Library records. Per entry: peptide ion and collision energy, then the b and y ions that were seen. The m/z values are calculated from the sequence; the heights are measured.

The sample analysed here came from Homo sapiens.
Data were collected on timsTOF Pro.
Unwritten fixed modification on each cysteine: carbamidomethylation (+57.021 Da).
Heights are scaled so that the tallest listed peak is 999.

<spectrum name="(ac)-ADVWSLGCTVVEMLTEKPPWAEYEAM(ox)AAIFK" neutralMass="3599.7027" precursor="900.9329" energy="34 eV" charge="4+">
<m_z>714.346 723.342 896.455 931.398 948.964 1029.997 1078.524 1131.514 1186.071 1230.582</m_z>
<RelativeIntensity>323 628 832 562 688 557 999 592 407 467</RelativeIntensity>
<ann>"b6" "y12++" "y8" "b8" "y16++" "b18++" "b19++" "b10" "y20++" "b11"</ann>
</spectrum>

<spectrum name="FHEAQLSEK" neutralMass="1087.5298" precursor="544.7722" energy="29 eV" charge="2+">
<m_z>276.155 285.135 363.187 414.177 476.271 485.214 604.330 613.273 675.367 726.357 804.410 813.389 941.469 942.432</m_z>
<RelativeIntensity>530 871 729 539 217 336 310 128 447 287 999 447 279 287</RelativeIntensity>
<ann>"y2" "b2" "y3" "b3" "y4" "b4" "y5" "b5" "y6" "b6" "y7" "b7" "y8" "b8"</ann>
</spectrum>

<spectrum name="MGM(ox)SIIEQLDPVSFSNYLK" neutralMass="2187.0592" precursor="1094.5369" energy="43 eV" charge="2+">
<m_z>260.197 336.105 423.137 536.221 537.303 624.335 649.305 771.404 778.347 858.436 906.406 957.504 1019.490 1054.557 1134.517 1169.584 1410.726</m_z>
<RelativeIntensity>897 520 948 550 846 500 999 255 245 907 581 764 560 846 764 367 122</RelativeIntensity>
<ann>"y2" "b3" "b4" "b5" "y4" "y5" "b6" "y6" "b7" "y7" "b8" "y8" "b9" "y9" "b10" "y10" "y12"</ann>
</spectrum>

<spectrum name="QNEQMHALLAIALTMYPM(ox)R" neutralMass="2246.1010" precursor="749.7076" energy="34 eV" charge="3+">
<m_z>384.658 419.207 420.177 476.719 533.261 568.779 582.270 625.322 660.840 713.311 814.359 839.346 927.443 938.486 952.431 998.480 1065.515 1111.564 1136.552 1249.636</m_z>
<RelativeIntensity>583 502 658 354 720 999 465 776 695 310 614 559 422 509 56 56 447 652 136 292</RelativeIntensity>
<ann>"b6++" "y3" "b7++" "b8++" "b9++" "b10++" "y4" "b11++" "b12++" "y5" "y6" "b7" "y7" "y16++" "b8" "y8" "b9" "y9" "b10" "b11"</ann>
</spectrum>

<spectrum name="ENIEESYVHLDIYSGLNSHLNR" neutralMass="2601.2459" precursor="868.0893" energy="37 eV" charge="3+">
<m_z>289.162 357.177 486.219 626.337 702.294 740.380 751.392 819.921 846.891 853.464 869.455 910.485 1123.545 1180.088 1273.665</m_z>
<RelativeIntensity>516 999 532 655 655 720 295 761 860 663 540 377 753 385 491</RelativeIntensity>
<ann>"y2" "b3" "b4" "y5" "b6" "y6" "y13++" "y14++" "b14++" "y7" "y15++" "y8" "y19++" "y20++" "y11"</ann>
</spectrum>

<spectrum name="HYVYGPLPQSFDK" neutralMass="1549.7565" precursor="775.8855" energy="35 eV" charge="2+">
<m_z>262.140 301.130 400.198 409.208 496.240 563.261 620.283 624.299 721.352 830.420 931.488 988.510 1055.531 1151.573 1250.642 1413.705</m_z>
<RelativeIntensity>522 793 606 361 599 290 677 374 999 239 470 909 77 464 819 664</RelativeIntensity>
<ann>"y2" "b2" "b3" "y3" "y4" "b4" "b5" "y5" "y6" "b7" "y8" "y9" "b9" "y10" "y11" "y12"</ann>
</spectrum>

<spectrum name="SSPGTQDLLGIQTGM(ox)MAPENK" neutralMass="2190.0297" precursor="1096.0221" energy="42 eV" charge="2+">
<m_z>487.251 558.288 899.447 1069.552 1122.492</m_z>
<RelativeIntensity>681 362 407 999 371</RelativeIntensity>
<ann>"y4" "y5" "b9" "b11" "y10"</ann>
</spectrum>

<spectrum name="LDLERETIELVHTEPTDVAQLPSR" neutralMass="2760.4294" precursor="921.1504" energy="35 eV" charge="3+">
<m_z>359.204 429.222 542.293 656.361 724.891 725.868 770.452 775.402 775.415 839.936 996.500 1083.579 1099.563 1145.582 1212.622 1212.647 1311.715</m_z>
<RelativeIntensity>208 999 556 390 625 449 294 481 646 310 465 422 460 289 331 53 256</RelativeIntensity>
<ann>"y3" "b7++" "y10++" "b11++" "b12++" "y13++" "y7" "y14++" "b13++" "b14++" "b17++" "y10" "b9" "b20++" "y11" "b10" "b11"</ann>
</spectrum>

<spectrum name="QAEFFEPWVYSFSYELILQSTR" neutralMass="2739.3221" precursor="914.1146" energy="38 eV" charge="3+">
<m_z>329.146 363.199 476.214 491.257 604.341 605.327 623.282 717.425 752.325 803.909 830.509 849.378 959.552 995.009 1035.457 1122.615 1134.526 1209.647 1297.589 1356.716</m_z>
<RelativeIntensity>493 707 999 402 895 558 402 688 772 376 389 661 350 714 811 298 590 707 227 370</RelativeIntensity>
<ann>"b3" "y3" "b4" "y4" "y5" "y10++" "b5" "y6" "b6" "y13++" "y7" "b7" "y8" "y16++" "b8" "y9" "b9" "y10" "b10" "y11"</ann>
</spectrum>

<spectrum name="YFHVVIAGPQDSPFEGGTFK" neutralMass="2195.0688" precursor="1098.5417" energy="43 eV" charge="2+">
<m_z>395.229 448.198 509.272 547.266 646.335 759.419 785.383 830.456 882.436 887.477 969.468 984.530 1084.495 1309.606 1366.627 1437.664 1550.749</m_z>
<RelativeIntensity>234 457 512 343 586 139 50 119 263 999 224 383 318 134 268 353 119</RelativeIntensity>
<ann>"y3" "b3" "y5" "b4" "b5" "b6" "y7" "b7" "y8" "b8" "y9" "b9" "y10" "y12" "y13" "y14" "y15"</ann>
</spectrum>

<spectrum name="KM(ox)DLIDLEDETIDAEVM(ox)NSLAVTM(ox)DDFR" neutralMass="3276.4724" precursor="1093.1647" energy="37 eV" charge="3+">
<m_z>322.187 552.241 642.798 660.305 699.277 765.850 800.324 809.879 845.444 874.401 899.393 923.403 970.430 974.486 997.453 1083.514 1097.990 1152.504 1154.532 1170.546 1190.051 1239.585 1363.626</m_z>
<RelativeIntensity>592 237 644 562 67 866 178 370 414 999 577 696 363 437 851 222 562 674 370 363 444 637 377</RelativeIntensity>
<ann>"y2" "y4" "y11++" "b11++" "y5" "y13++" "y6" "b14++" "b7" "b15++" "y7" "y16++" "y8" "b8" "b17++" "y9" "b19++" "y20++" "b20++" "y10" "b21++" "b22++" "b24++"</ann>
</spectrum>

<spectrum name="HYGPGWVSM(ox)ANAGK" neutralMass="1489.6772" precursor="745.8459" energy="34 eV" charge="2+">
<m_z>275.171 301.130 358.151 389.214 460.251 512.225 607.287 694.319 698.305 793.387 797.373 884.405 979.467 1036.488 1133.541 1190.562 1216.520 1287.557 1344.579 1353.626</m_z>
<RelativeIntensity>999 878 617 414 153 216 329 400 648 257 40 292 243 405 320 432 446 99 108 243</RelativeIntensity>
<ann>"y3" "b2" "b3" "y4" "y5" "b5" "y6" "y7" "b6" "y8" "b7" "b8" "y9" "y10" "y11" "y12" "b11" "b12" "b13" "y13"</ann>
</spectrum>

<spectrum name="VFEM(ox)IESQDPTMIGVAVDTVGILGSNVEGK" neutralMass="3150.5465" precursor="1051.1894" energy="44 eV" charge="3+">
<m_z>333.177 523.222 536.803 546.288 633.320 636.306 690.342 729.894 765.349 803.426 807.938 852.381 916.510 973.531 980.439 1072.600 1086.564 1095.466 1150.594 1288.674 1387.743 1424.607 1458.780 1537.691</m_z>
<RelativeIntensity>337 483 999 370 533 421 786 286 275 449 859 326 281 438 236 488 651 651 595 354 140 517 180 455</RelativeIntensity>
<ann>"y3" "b4" "y11++" "y5" "y6" "b5" "y7" "y15++" "b6" "y8" "y17++" "b7" "y9" "y10" "b8" "y11" "y22++" "b9" "y23++" "y13" "y14" "b12" "y15" "b13"</ann>
</spectrum>

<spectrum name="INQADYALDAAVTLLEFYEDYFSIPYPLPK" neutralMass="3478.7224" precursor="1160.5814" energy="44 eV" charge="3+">
<m_z>244.166 427.230 454.302 617.366 705.320 714.419 776.357 827.503 889.441 889.937 914.535 1004.468 1061.603 1075.505 1146.543 1224.666 1346.659 1572.827</m_z>
<RelativeIntensity>929 561 602 648 532 987 245 257 374 333 999 450 427 555 280 345 193 140</RelativeIntensity>
<ann>"y2" "b4" "y4" "y5" "b6" "y6" "b7" "y7" "b8" "y14++" "y8" "b9" "y9" "b10" "b11" "y10" "b13" "b15"</ann>
</spectrum>